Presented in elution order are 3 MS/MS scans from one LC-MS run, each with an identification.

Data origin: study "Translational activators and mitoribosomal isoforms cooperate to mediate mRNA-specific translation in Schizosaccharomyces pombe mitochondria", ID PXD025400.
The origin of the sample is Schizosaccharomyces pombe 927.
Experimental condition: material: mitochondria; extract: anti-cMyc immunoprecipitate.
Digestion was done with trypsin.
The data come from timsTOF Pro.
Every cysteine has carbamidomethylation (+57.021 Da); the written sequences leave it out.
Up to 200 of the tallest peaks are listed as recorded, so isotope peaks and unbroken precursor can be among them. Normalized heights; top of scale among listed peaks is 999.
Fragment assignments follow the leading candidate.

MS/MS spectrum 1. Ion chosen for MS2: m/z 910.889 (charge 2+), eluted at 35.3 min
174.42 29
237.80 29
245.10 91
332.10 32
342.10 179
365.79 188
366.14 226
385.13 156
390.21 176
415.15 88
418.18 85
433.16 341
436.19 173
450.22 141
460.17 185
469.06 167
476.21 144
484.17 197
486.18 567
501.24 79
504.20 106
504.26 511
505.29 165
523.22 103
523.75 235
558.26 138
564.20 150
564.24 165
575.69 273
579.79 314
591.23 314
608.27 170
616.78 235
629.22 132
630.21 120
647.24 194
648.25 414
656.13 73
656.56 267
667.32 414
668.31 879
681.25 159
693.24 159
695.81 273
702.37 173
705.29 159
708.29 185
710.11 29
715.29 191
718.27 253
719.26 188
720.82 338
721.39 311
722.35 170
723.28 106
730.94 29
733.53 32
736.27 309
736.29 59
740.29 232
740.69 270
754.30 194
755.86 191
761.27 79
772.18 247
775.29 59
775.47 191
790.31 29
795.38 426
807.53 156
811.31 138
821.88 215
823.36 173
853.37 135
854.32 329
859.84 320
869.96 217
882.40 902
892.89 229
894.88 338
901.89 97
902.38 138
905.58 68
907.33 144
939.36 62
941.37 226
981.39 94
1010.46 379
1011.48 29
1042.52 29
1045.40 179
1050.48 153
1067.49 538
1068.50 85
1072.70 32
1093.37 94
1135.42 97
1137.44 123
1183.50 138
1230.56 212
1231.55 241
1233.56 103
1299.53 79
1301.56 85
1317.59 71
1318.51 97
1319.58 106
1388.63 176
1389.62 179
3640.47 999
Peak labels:
390.21  y3 +QSR
504.26  y4 +N
667.32  y5 +Y
795.38  y6 +Q
882.40  y7 +S
1010.46  y8 +Q
1067.49  y9 +G
1230.56  y10 +Y
1317.59  y11 +S
1388.63  y12 +A
332.10  b3 +TDD
433.16  b4 +T
504.20  b5 +A
591.23  b6 +S
754.30  b7 +Y
811.31  b8 +G
939.36  b9 +Q
1050.48  y9-NH3
415.15  b4-H2O
486.18  b5-H2O
736.27  b7-H2O
1137.44  b11-NH3
1299.53  b12-H2O
901.89  p-H2O++
902.38  p-NH3++
Possible sequences:
* TDDTASYGQSQYNQSR: 99%
From protein: Uncharacterized protein C23H3.15c (SPAC23H3.15c, P78890)
Stretches of unproven order: T1-D3, Q14-R16

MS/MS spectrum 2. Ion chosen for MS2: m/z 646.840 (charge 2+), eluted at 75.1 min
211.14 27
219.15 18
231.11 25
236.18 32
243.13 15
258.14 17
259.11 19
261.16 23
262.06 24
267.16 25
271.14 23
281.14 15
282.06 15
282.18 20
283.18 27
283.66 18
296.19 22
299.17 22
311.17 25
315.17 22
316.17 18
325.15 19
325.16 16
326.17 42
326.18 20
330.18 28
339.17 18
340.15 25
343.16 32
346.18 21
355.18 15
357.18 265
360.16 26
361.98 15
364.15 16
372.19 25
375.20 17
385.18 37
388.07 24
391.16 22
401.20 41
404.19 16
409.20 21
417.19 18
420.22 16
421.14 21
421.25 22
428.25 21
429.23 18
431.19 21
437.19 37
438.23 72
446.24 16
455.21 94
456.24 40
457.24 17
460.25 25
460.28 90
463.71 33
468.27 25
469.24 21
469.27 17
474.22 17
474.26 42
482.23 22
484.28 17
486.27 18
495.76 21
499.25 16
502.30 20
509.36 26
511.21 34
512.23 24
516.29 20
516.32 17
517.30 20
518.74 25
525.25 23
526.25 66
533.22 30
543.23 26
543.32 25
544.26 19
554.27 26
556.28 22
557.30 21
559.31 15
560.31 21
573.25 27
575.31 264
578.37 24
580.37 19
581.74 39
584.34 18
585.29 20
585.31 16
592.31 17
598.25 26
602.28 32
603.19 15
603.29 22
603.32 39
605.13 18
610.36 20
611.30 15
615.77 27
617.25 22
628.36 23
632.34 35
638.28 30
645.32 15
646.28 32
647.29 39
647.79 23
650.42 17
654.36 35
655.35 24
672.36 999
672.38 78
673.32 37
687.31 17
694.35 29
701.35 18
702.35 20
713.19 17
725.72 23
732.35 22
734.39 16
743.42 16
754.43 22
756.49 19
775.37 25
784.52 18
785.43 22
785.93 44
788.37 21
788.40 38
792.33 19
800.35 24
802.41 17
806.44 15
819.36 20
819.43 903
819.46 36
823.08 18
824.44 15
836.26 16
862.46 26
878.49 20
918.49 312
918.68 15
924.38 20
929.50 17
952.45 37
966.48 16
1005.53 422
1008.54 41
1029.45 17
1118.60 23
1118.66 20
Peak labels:
460.28  y4
575.31  y5 +D
672.36  y6 +P
819.43  y7 +F
918.49  y8 +V
1005.53  y9 +S
1118.60  y10 +L
603.32  y11++ +S
474.26  b5
557.30  y5-H2O
802.41  y7-NH3
357.18  b4-H2O
456.24  b5-H2O
243.13  int(IE)
326.17  int(PDI)
455.21  int(PDIE)
526.25  int(PDIEA)
Possible sequences:
* SSLSVFPDIEAK: 99%
From protein: Decaprenyl-diphosphate synthase subunit 2 (dlp1, O13851)
Stretches of unproven order: I9-K12

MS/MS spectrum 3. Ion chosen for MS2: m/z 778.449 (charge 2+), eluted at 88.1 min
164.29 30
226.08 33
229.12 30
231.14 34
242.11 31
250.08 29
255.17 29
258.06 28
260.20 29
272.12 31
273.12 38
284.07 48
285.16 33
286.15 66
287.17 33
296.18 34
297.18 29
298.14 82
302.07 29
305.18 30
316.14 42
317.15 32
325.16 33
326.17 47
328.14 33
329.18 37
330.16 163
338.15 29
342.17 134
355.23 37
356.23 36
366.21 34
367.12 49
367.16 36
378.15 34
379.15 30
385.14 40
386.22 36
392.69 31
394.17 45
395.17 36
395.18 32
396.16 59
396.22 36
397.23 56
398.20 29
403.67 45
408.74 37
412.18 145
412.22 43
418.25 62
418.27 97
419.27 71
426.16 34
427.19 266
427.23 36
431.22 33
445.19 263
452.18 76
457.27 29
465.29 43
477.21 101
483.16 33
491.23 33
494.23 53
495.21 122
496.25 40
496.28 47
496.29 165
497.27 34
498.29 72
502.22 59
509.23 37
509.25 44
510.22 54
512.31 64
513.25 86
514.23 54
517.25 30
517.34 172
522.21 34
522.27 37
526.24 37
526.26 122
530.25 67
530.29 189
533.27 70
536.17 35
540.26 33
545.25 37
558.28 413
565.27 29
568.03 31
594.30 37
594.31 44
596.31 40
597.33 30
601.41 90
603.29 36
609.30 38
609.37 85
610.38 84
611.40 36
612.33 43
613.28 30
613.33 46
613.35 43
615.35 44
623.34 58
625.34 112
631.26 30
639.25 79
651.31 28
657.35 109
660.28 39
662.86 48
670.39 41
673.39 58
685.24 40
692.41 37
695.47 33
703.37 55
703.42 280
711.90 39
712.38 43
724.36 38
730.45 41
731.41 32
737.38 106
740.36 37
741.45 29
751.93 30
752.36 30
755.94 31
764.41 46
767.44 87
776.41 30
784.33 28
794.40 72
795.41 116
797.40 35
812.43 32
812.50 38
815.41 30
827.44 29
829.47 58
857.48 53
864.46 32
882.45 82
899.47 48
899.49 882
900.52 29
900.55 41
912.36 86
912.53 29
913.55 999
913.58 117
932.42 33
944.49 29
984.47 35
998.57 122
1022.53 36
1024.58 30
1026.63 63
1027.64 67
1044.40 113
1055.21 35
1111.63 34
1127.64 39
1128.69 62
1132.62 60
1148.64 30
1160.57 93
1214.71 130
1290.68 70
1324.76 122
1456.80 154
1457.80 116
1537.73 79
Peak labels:
305.18  y3 +ASK
418.27  y4 +L
517.34  y5 +V
703.42  y6 +W
913.55  y8 +PI
1026.63  y9 +L
1214.71  y11 +ST
1456.80  y13 +NQ
342.17  b3 +VNQ
530.25  b5 +ST
287.17  y3-H2O
1324.76  y12-H2O
412.18  b4-NH3
625.34  b6-H2O
1022.53  b9-NH3
496.29  int(PIWV)
609.37  int(PIWVL)
1027.64  y9 M+1
1457.80  y13 M+1
Possible sequences:
* VNQSTLPIWVLASK: 99%
From protein: Protein MON2 homolog (mon2, Q09853)
Stretches of unproven order: N2-Q3, S4-T5, P7-I8, A12-K14
Further peaks fit a co-eluting peptide: DLSELVPVGITAEGR/2 at m/z 778.42, with b2 229.12, b4 445.19, y5 533.27, b5 558.28, b6 657.35, y7 703.37, y9 899.49